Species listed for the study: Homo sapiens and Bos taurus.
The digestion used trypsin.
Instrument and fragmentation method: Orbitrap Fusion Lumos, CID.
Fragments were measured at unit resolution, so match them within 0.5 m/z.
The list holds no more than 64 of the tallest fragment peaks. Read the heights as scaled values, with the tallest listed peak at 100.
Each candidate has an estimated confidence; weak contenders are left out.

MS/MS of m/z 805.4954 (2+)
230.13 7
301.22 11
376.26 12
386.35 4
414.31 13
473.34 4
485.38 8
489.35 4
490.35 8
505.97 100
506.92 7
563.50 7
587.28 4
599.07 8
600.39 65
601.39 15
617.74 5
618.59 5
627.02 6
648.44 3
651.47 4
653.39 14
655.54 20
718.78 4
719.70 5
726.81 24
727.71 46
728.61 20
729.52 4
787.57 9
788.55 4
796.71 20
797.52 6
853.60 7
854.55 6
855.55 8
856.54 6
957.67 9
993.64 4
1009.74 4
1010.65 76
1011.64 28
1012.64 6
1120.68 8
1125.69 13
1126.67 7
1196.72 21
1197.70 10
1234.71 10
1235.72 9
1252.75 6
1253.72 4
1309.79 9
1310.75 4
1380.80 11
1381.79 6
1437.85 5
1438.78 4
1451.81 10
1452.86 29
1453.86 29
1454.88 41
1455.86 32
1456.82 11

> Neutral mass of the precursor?
It comes to 1608.976 Da, via (m/z − 1.00728) × 2.

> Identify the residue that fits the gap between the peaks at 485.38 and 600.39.
The two peaks differ by 115.01; this matches aspartate (D), residue mass 115.03.

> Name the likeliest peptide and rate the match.
[+229.1629]-AIADK[+229.1629]YNK[+229.1629]
Probability correct: 99%

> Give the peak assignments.
301.22: b1+
376.26: y1+
386.35: a2+
414.31: b2+
473.34: y2-NH3+
485.38: b3+
490.35: y2+
505.97: y4++
563.50: y5++
599.07: y6++
600.39: b4+
601.39: b4+ 13C
653.39: y3+
655.54: y7++
796.71: parent-H2O++
957.67: b5+
993.64: y4-NH3+
1010.65: y4+
1011.64: y4+ 13C
1120.68: b6+
1125.69: y5+
1126.67: y5+ 13C
1196.72: y6+
1197.70: y6+ 13C
1234.71: b7+
1235.72: b7+ 13C
1309.79: y7+
1310.75: y7+ 13C

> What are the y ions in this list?
y1, y2, y3, y4, y5, y6 and y7.